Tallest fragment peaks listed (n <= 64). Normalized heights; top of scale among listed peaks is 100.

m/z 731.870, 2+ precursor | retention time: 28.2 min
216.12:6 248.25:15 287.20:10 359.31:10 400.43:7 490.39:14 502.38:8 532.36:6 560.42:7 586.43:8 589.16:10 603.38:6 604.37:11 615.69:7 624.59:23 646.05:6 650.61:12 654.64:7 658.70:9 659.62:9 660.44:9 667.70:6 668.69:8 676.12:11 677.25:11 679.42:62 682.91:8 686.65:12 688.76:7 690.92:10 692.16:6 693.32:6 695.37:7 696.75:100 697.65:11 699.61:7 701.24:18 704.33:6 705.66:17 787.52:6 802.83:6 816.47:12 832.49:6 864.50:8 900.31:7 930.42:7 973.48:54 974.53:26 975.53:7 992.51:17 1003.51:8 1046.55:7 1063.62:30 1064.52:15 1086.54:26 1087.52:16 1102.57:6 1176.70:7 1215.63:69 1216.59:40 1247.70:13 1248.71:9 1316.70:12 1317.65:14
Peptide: (cam)-SAAIAC(cam)RGEIETK 0.70; or other 0.30
Observed mass: 1461.725 Da
Assignments: 248.25: y2; 490.39: y4; 832.49: y7; 992.51: y8; 1063.62: y9; 532.36: y9(2+); 1176.70: y10; 589.16: y10(2+); 1247.70: y11; 624.59: y11(2+); 216.12: b2; 287.20: b3; 787.52: b7; 973.48: b9; 1086.54: b10; 1215.63: b11; 1316.70: b12; 359.31: y3-H2O; 1046.55: y9-NH3; 603.38: a6; 816.47: a8; 1064.52: y9 M+1; 1087.52: b10 M+1; 1216.59: b11 M+1; 1248.71: y11 M+1

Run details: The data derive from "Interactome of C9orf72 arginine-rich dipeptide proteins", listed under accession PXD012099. Species of origin: Drosophila melanogaster. The sample: material: brain (adult neurons); genotype: elavGS-driven polyPR (90-100 repeats) with GSTAP tag; treatment: bait: polyPR; extract: tandem affinity purification (GSTAP). Enzyme used for proteolysis: trypsin. The instrument in this experiment was LTQ Orbitrap Velos; ions were fragmented by CID. Fragments were measured at unit resolution, so match them within 0.5 m/z.